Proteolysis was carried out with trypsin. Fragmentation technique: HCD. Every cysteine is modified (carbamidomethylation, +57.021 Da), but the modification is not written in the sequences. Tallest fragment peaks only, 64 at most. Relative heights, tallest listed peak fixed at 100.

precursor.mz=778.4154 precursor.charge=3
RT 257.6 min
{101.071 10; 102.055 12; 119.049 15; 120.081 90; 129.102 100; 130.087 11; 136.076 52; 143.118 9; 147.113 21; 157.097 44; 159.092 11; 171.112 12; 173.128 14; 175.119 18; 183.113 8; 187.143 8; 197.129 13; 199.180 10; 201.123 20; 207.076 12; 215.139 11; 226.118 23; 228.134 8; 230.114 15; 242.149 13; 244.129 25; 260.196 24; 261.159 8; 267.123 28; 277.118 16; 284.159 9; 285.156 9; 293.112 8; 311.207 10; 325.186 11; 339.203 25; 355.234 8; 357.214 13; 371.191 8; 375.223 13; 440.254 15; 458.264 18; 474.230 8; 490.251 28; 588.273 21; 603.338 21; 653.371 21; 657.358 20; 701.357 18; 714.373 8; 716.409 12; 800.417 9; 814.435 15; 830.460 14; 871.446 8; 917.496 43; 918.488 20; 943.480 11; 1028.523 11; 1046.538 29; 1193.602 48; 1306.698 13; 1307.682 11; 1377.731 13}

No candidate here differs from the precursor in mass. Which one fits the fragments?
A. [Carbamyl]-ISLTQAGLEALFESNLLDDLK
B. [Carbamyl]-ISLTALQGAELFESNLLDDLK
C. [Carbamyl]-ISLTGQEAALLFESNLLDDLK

A
The counts of b and y ions that match are 18 for A, 15 for B and 15 for C.

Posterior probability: 0.99
Fragment matches: 147.113 -> y1+, 260.196 -> y2+, 375.223 -> y3+, 490.251 -> y4+, 603.338 -> y5+, 716.409 -> y6+, 830.460 -> y7+, 917.496 -> y8+, 1046.538 -> y9+, 1193.602 -> y10+, 1306.698 -> y11+, 1377.731 -> y12+, 157.097 -> b1+, 244.129 -> b2+, 357.214 -> b3+, 458.264 -> b4+, 657.358 -> b6+, 714.373 -> b7+, 130.087 -> y1-NH3+, 1028.523 -> y9-H2O+, 226.118 -> b2-H2O+, 339.203 -> b3-H2O+, 440.254 -> b4-H2O+, 129.102 -> a1+, 143.118 -> int(GL-CO), 171.112 -> int(GL), 173.128 -> int(SL-CO), 183.113 -> int(SL-H2O), 187.143 -> int(LT-CO), 197.129 -> int(LT-H2O), 201.123 -> int(SL), 215.139 -> int(LT), 228.134 -> int(NL), 230.114 -> int(TQ), 242.149 -> int(AGL), 261.159 -> int(LF), 277.118 -> int(FE), 371.191 -> int(AGLE), 101.071 -> imm Q, 102.055 -> imm E, 120.081 -> imm F